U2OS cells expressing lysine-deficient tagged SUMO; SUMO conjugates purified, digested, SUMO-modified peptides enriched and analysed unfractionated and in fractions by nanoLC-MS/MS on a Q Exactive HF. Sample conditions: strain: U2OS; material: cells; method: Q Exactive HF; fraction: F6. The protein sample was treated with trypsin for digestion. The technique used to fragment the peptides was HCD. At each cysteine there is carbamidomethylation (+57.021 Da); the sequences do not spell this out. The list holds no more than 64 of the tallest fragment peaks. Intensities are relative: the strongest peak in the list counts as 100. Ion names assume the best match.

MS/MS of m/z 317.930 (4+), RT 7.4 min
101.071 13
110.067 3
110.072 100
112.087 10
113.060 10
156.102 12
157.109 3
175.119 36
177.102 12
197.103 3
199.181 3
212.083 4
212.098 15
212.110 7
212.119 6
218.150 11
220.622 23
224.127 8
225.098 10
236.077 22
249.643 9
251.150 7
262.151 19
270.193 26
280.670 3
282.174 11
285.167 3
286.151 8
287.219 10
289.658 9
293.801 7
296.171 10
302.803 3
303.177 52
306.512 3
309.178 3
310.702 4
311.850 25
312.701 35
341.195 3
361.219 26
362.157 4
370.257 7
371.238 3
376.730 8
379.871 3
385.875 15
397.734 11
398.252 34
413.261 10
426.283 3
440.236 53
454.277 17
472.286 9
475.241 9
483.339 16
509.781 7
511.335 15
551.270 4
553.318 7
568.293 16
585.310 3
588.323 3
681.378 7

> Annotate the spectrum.
175.119 -> y(1) +R, 303.177 -> y(2) +Q, 440.236 -> y(3) +H, 220.622 -> y(3)++, 568.293 -> y(4) +Q, 681.378 -> y(5) +I, 341.195 -> y(5)++, 397.734 -> y(6)++ +L, 509.781 -> y(8)++ +SH, 385.875 -> y(9)+++ +H, 289.658 -> y(9)++++, 251.150 -> b(2) +LH, 475.241 -> b(4) +SH, 588.323 -> b(5) +L, 157.109 -> y(1)-H2O, 285.167 -> y(2)-H2O, 286.151 -> y(2)-NH3, 212.110 -> y(3)-NH3++, 551.270 -> y(4)-NH3, 197.103 -> internal HS-CO, 225.098 -> internal HS, 362.157 -> internal HSH, 101.071 -> Imm-Q, 110.072 -> Imm-H, 112.087 -> Imm-R-NH3

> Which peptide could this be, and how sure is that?
LHSHLIQHQR
Match confidence: near certain, 99%